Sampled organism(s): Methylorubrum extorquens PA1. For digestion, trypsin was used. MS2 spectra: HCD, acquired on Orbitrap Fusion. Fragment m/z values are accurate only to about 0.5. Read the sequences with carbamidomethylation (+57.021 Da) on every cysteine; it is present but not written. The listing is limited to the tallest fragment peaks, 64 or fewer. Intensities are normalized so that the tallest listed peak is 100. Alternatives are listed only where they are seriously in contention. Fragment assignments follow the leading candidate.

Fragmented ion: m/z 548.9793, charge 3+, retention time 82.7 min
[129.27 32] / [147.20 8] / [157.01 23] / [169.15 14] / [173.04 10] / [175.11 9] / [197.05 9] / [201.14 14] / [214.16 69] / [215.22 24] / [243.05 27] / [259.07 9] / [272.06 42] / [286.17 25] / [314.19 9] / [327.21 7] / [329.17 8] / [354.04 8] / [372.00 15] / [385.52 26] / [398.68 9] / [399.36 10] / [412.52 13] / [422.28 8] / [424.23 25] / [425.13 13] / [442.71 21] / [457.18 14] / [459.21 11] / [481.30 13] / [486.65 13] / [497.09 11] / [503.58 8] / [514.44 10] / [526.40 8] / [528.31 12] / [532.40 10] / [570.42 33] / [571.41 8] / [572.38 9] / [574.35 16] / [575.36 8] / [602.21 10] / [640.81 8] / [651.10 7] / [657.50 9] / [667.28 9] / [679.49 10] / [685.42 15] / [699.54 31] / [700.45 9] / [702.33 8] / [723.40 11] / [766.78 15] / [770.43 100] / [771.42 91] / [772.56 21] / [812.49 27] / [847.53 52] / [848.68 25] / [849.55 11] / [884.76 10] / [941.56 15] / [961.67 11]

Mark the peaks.
y1 +K at 147.20, y5 at 532.40, y6 +F at 679.49, y8 +PA at 847.53, y8++ at 424.23, y11++ +EIL at 602.21, y13++ +LE at 723.40, y14++ +S at 766.78, b2 +LS at 201.14, b3 +L at 314.19, b5 +EE at 572.38, b6 +I at 685.42, y1-H2O at 129.27, y3-NH3 at 329.17, a3 at 286.17, y8 M+1 at 848.68

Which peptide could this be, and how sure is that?
LSLEEILPAFGEAKK, almost certain

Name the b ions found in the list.
b2, b3, b5 and b6.